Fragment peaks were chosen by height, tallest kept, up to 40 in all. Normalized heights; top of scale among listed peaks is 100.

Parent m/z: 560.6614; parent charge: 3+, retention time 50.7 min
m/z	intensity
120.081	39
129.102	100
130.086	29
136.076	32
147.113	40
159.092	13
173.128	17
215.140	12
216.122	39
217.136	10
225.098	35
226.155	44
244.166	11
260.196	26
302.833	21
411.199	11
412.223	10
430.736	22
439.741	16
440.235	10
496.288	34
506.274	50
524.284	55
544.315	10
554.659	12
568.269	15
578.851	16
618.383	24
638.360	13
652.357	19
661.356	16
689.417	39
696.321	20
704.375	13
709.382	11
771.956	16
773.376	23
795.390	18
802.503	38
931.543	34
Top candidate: HSVSLPKELASATVIK (confidence 0.99)
Calculated monoisotopic mass: 1678.9618 Da; Explained intensity: 67%; Taxon: Mus musculus
Fragment ions: 129.102 = y1-H2O, 130.086 = y1-NH3, 147.113 = y1, 225.098 = b2, 226.155 = int. PK, 260.196 = y2, 411.199 = b4, 430.736 = b8-H2O++, 439.741 = b8++, 496.288 = b9++, 506.274 = b5-H2O, 524.284 = b5, 554.659 = parent-H2O+++, 578.851 = y11++, 618.383 = y6, 652.357 = b13-H2O++, 661.356 = b13++, 689.417 = y7, 771.956 = y15++, 802.503 = y8, 931.543 = y9

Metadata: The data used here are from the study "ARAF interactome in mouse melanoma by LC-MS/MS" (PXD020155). Sample origin: Mus musculus. Sample conditions: strain: NRAS-mutated mouse melanoma cells; material: cultured melanoma cells; medium: HAM F-12 with 10% fetal bovine serum; extract: anti-ARAF immunoprecipitation, on-bead tryptic digest. Digested with trypsin. Acquisition details: instrument Q Exactive HF-X, fragmentation HCD.